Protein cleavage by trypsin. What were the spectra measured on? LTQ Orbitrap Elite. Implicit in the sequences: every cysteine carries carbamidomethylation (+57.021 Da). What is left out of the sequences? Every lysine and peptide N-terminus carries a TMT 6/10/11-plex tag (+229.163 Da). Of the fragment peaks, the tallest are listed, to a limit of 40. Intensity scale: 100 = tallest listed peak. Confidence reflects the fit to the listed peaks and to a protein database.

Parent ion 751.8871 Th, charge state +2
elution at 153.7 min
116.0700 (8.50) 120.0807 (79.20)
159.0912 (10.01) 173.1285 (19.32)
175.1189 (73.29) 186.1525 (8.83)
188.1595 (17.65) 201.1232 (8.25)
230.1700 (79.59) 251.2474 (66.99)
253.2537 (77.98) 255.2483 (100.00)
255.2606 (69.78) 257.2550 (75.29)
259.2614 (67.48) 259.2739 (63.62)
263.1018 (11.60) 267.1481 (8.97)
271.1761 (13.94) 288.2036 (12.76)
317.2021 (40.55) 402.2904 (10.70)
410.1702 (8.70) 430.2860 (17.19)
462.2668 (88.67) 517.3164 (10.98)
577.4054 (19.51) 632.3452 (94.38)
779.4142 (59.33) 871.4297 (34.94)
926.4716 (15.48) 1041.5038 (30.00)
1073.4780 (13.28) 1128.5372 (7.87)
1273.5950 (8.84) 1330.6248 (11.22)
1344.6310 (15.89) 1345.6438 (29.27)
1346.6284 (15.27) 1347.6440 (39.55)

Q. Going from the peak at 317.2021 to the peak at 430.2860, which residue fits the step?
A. The peaks are 113.0839 apart, matching leucine or isoleucine (L/I) with residue mass 113.0841.

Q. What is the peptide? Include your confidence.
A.
1. SLSDFFDSSIR: 0.99

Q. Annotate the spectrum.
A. F immonium (120.08); int. LS-CO (173.13); y1+ (175.12); int. LS (201.12); whole tag (230.17); int. DF (263.10); y2-NH3+ (271.18); y2+ (288.20); b1+ (317.20); a2+ (402.29); int. DFF (410.17); b2+ (430.29); y4+ (462.27); b3+ (517.32); b4+ (632.35); b5+ (779.41); y7+ (871.43); b7+ (1041.50); b8+ (1128.54)

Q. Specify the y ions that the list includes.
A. y1, y2, y4 and y7.

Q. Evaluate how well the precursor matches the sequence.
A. Calculation gives m/z 751.8881, hence an error of -1.3 ppm.